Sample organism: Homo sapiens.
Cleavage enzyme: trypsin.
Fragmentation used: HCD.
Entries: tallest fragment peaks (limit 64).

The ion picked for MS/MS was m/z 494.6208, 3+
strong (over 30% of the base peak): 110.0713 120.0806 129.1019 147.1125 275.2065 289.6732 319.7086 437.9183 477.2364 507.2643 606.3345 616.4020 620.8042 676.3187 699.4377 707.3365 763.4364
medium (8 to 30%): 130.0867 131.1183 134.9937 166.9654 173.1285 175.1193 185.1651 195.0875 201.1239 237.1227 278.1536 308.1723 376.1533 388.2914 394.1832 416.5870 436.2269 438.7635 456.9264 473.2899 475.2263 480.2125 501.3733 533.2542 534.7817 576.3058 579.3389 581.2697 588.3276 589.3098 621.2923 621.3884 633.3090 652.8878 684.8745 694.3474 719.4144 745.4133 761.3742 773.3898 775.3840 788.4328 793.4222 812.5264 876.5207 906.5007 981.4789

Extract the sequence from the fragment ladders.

The precursor appears at m/z 494.6208 with charge 3+; its neutral mass is 1480.841 Da.

Reading the y ions from the C-terminus, with water plus a proton (19.018) as the start:
y1 147.1125: +128.0947 = K
y2 275.2065: +128.0940 = K
y3 388.2914: +113.0849 = L/I
y4 501.3733: +113.0819 = L/I
y5 616.4020: +115.0287 = D
y6 763.4364: +147.0344 = M(+15.99)
y7 876.5207: +113.0843 = L/I
From the last y ion up to MH+: 605.33 = an unresolved gap

Reading from the N-terminal end, the b series starts at a proton (1.007):
b(n) 308.1723: +307.1650 = an unresolved gap
b(n) 436.2269: +128.0546 = Q
b(n) 507.2643: +71.0374 = A
b(n) 606.3345: +99.0702 = V
b(n) 719.4144: +113.0799 = L/I
b(n) 981.4789: +262.0645 = possibly D + M(+15.99), or M + M (order not shown)

From these steps alone: [gap 307.1650]QAVLM[+15.9949]DLLKK. L stands for leucine or isoleucine, which have the same mass.

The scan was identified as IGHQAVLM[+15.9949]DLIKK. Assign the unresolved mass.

307.1650: IGH, 307.164 by calculation
Peptide mass: 1480.844 Da (calculated).

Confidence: very strong, 99%
Ions assigned: 110.0713: H immonium, 129.1019: y1-H2O, 130.0867: y1-NH3, 147.1125: y1, 275.2065: y2, 308.1723: b3, 376.1533: internal-LM[+15.9949]D, 388.2914: y3, 394.1832: internal-GHQA, 436.2269: b4, 437.9183: y11(3+), 438.7635: y7(2+), 456.9264: y12(3+), 473.2899: parent-CH4SO(3+), 501.3733: y4, 507.2643: b5, 579.3389: y10-NH3(2+), 588.3276: b6-H2O, 589.3098: b6-NH3, 606.3345: b6, 616.4020: y5, 699.4377: y6-CH4SO, 719.4144: b7, 763.4364: y6, 812.5264: y7-CH4SO, 876.5207: y7, 981.4789: b9